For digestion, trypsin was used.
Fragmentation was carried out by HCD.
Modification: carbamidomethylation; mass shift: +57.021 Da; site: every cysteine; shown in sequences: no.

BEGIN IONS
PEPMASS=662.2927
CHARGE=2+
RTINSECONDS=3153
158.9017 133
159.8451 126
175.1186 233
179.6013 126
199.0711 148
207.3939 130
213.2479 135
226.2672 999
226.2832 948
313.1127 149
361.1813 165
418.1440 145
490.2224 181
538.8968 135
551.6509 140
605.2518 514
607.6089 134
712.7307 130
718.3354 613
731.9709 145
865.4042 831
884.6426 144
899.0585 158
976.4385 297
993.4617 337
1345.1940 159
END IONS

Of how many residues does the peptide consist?
Residue count: 12.

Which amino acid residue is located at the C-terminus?
It is arginine (R).

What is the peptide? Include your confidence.
GGSEQFIDEADR
Reliability: confident

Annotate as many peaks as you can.
- y1, 175.12
- b4-H2O, 313.11
- y3, 361.18
- y4, 490.22
- y5, 605.25
- y6, 718.34
- y7, 865.40
- y8-NH3, 976.44
- y8, 993.46

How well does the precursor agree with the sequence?
Theoretical m/z = 662.2942, thus error = -2.3 ppm.

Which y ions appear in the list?
y1, y3, y4, y5, y6, y7 and y8.

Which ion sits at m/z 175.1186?
The ion y1 gives the peak at m/z 175.1186; it corresponds to the last residue (R), charge 1+.